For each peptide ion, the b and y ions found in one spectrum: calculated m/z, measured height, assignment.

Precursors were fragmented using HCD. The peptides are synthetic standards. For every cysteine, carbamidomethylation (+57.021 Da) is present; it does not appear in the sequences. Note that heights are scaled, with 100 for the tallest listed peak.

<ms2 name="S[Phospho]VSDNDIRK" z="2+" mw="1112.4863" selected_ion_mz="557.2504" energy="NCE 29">
<moz>147.113 267.074 303.214 380.701 416.298 424.217 473.751 531.325 645.368 760.395 847.427</moz>
<relInt>27 10 21 12 66 84 20 15 49 33 100</relInt>
<label>"y1" "b2" "y2" "y6 2+" "y3" "y7 2+" "y8 2+" "y4" "y5" "y6" "y7"</label>
</ms2>

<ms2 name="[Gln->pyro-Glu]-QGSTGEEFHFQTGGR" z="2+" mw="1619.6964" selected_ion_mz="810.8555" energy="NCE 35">
<moz>169.061 175.119 232.140 256.093 289.162 357.140 390.210 401.701 414.162 475.236 518.268 539.757 543.205 604.278 632.789 665.337 672.247 683.313 726.829 802.395 819.316 949.464 956.374 1078.506 1103.443 1207.549 1231.501 1264.571</moz>
<relInt>2 10 5 4 25 15 38 27 14 11 50 6 25 4 12 100 18 6 3 74 4 41 16 26 5 8 4 15</relInt>
<label>"b2" "y1" "y2" "b3" "y3" "b4" "y4" "y7 2+" "b5" "y8 2+" "y5" "y9 2+" "b6" "y10 2+" "y11 2+" "y6" "b7" "y12 2+" "y13 2+" "y7" "b8" "y8" "b9" "y9" "b10" "y10" "b11" "y11"</label>
</ms2>

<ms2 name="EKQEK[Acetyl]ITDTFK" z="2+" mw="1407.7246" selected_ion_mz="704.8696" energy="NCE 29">
<moz>147.113 258.145 294.181 395.229 515.246 558.283 611.304 685.352 724.388 798.436 894.493 1014.510 1023.536 1115.558 1151.594 1262.626</moz>
<relInt>91 17 39 100 11 16 77 14 36 45 42 58 60 46 58 43</relInt>
<label>"y1" "b2" "y2" "y3" "b4" "b9 2+" "y5" "b5" "y6" "b6" "y7" "b8" "y8" "b9" "y9" "b10"</label>
</ms2>

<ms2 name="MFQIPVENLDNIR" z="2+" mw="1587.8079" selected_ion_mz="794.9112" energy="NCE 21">
<moz>175.119 279.116 402.246 407.175 517.273 520.259 535.285 591.828 655.857 729.391 744.400 873.442 972.511 1069.564 1182.648 1310.706</moz>
<relInt>2 3 1 59 1 32 7 3 5 1 2 3 2 100 7 2</relInt>
<label>"y1" "b2" "y3" "b3" "y4" "b4" "y9 2+" "y10 2+" "y11 2+" "y12 2+" "y6" "y7" "y8" "y9" "y10" "y11"</label>
</ms2>

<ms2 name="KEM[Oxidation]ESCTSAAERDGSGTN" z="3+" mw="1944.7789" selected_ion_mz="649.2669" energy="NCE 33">
<moz>133.061 234.108 258.145 291.130 311.131 378.162 391.146 405.180 435.183 441.670 453.699 485.186 520.705 534.223 550.210 621.255 698.795 706.311 756.309 781.286 784.819 828.335 835.354 856.846 882.333 906.391 907.370 969.365 977.428 1040.402 1064.460</moz>
<relInt>100 13 2 4 6 3 3 4 3 3 2 3 2 10 1 17 10 11 15 14 9 17 24 31 11 33 44 9 18 6 8</relInt>
<label>"y1" "y2" "b2" "y3" "b5 2+" "y4" "b6 2+" "b3" "y5" "b7 2+" "y9 2+" "b8 2+" "b9 2+" "b4" "y6" "b5" "b12 2+" "y7" "b13 2+" "b6" "b14 2+" "b15 2+" "y8" "b16 2+" "b7" "y9" "b17 2+" "b8" "y10" "b9" "y11"</label>
</ms2>

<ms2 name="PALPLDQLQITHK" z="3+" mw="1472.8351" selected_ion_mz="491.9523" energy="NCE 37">
<moz>147.113 169.097 282.181 284.172 379.234 385.219 434.256 491.769 492.318 498.303 548.311 596.838 607.345 626.362 735.404 739.446 867.505 982.532 1095.616 1192.668</moz>
<relInt>11 100 60 51 59 50 3 1 27 26 3 10 15 20 9 14 3 11 4 2</relInt>
<label>"y1" "b2" "b3" "y2" "b4" "y3" "y7 2+" "y8 2+" "b5" "y4" "y9 2+" "y10 2+" "b6" "y5" "b7" "y6" "y7" "y8" "y9" "y10"</label>
</ms2>

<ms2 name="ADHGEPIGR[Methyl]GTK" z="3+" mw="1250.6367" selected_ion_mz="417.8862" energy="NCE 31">
<moz>147.113 187.071 255.601 266.664 304.127 305.182 323.206 324.130 371.732 381.152 464.764 510.194 532.320 533.294 553.273 590.807 607.247 645.404 742.457 871.500 928.521</moz>
<relInt>13 16 3 2 25 3 2 46 100 14 34 56 99 28 10 3 13 27 42 3 12</relInt>
<label>"y1" "b2" "b5 2+" "y5 2+" "b6 2+" "y3" "y6 2+" "b3" "y7 2+" "b4" "y9 2+" "b5" "y5" "y10 2+" "b11 2+" "y11 2+" "b6" "y6" "y7" "y8" "y9"</label>
</ms2>

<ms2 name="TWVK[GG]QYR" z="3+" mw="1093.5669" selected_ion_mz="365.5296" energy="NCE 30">
<moz>175.119 288.134 338.182 354.693 387.203 404.227 466.241 708.379 807.447</moz>
<relInt>30 51 53 6 4 13 100 42 9</relInt>
<label>"y1" "b2" "y2" "y4 2+" "b3" "y5 2+" "y3" "y4" "y5"</label>
</ms2>

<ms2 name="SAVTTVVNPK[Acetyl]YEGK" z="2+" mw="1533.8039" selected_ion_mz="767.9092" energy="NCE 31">
<moz>147.113 159.076 204.134 258.145 333.177 359.193 460.240 488.759 496.240 559.309 658.377 666.346 763.398 877.441 976.510 1075.578 1176.626 1277.674 1376.742</moz>
<relInt>2 24 10 26 7 13 6 1 21 6 1 6 100 58 83 35 35 32 3</relInt>
<label>"y1" "b2" "y2" "b3" "y3" "b4" "b5" "y8 2+" "y4" "b6" "b7" "y5" "y6" "y7" "y8" "y9" "y10" "y11" "y12"</label>
</ms2>

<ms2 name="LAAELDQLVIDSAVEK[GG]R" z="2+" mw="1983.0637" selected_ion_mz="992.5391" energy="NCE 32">
<moz>175.119 185.128 256.166 385.208 417.257 498.292 546.299 613.319 645.368 716.405 741.378 803.437 854.462 918.464 953.530 1031.548 1130.616 1243.700 1371.759 1486.786 1599.870</moz>
<relInt>10 16 17 25 18 7 13 9 9 7 16 52 11 58 4 100 94 38 21 31 11</relInt>
<label>"y1" "b2" "b3" "b4" "y2" "b5" "y3" "b6" "y4" "y5" "b7" "y6" "b8" "y7" "b9" "y8" "y9" "y10" "y11" "y12" "y13"</label>
</ms2>